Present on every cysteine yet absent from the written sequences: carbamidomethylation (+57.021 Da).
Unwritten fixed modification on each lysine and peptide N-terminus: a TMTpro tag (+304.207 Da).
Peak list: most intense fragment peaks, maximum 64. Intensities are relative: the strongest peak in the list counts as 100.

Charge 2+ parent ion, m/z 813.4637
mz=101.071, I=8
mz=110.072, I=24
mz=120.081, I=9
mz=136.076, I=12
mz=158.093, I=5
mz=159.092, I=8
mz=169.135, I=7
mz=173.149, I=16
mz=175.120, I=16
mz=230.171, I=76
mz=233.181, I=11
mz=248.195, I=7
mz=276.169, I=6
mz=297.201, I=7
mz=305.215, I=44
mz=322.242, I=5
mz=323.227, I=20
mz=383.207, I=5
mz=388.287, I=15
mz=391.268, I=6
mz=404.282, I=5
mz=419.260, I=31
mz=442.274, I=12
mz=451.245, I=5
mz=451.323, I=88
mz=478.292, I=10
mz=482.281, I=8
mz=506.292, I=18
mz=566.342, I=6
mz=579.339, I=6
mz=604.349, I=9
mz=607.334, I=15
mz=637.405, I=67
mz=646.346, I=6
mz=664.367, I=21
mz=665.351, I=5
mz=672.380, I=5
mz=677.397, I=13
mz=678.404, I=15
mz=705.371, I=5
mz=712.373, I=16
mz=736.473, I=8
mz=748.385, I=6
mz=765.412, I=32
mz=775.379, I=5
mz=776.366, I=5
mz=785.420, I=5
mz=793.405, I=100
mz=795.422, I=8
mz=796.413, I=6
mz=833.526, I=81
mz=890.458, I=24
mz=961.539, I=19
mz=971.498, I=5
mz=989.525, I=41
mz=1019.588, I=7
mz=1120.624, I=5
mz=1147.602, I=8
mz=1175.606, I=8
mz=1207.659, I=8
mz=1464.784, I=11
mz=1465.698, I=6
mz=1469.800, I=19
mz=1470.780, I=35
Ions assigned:
| m/z | ion |
|---|---|
| 451.323 | y1 +K |
| 637.405 | y2 +W |
| 736.473 | y3 +V |
| 833.526 | y4 +P |
| 1019.588 | y6 +GE |
| 1207.659 | y8 +ST |
| 419.260 | b1 +N |
| 506.292 | b2 +S |
| 607.334 | b3 +T |
| 664.367 | b4 +G |
| 793.405 | b5 +E |
| 890.458 | b6 +P |
| 989.525 | b7 +V |
| 1175.606 | b8 +W |
| 646.346 | b4-H2O |
| 391.268 | a1 |
| 478.292 | a2 |
| 579.339 | a3 |
| 765.412 | a5 |
| 383.207 | internal PVW |
| 159.092 | immonium W |
| 305.215 | intact tag |
Call: NSTGEPVWK
Confidence: 0.99
Alternatives: none
Calculated monoisotopic mass: 1624.9070 Da
Precursor error: +3.6 ppm
Intensity explained: 56%
Bonds covered: 8 of 8

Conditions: Organism(s): Mus musculus. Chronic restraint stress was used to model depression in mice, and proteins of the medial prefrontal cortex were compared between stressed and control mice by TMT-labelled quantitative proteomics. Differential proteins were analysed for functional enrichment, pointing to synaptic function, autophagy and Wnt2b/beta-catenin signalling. Sample details: material: medial prefrontal cortex. Cleaved with trypsin. Instrument of acquisition: Orbitrap Fusion Lumos.